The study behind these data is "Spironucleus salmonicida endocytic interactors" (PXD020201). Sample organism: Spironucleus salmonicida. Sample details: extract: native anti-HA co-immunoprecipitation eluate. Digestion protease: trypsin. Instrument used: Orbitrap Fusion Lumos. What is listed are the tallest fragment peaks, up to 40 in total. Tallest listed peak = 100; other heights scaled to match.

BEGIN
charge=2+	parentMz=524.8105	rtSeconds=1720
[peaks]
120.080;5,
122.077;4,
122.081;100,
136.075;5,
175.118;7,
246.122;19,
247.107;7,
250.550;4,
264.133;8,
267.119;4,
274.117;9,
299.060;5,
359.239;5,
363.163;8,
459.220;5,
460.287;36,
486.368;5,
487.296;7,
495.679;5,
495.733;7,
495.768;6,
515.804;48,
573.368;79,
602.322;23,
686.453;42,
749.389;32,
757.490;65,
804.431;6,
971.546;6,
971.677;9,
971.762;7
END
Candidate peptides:
1. QYAILTLAR - 0.99
Modified residues: none
Molecular formula: C48H81N13O13
Bonds covered: 6 of 8
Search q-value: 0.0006
Protein match: MMS19 nucleotide excision repair protein (SS50377_14378, V6LYC4)
Position in protein: 89-97
Protein's organism: Spironucleus salmonicida
Precursor neutral mass: 1047.606 Da
Residues whose order the peaks leave open: Q1-Y2, L7-A8
Explained peaks: 136.075 immonium Y, 175.118 y1, 264.133 a2, 274.117 b2-H2O, 359.239 y3, 363.163 b3, 459.220 b4-NH3, 460.287 y4, 515.804 precursor-H2O^2, 573.368 y5, 686.453 y6, 757.490 y7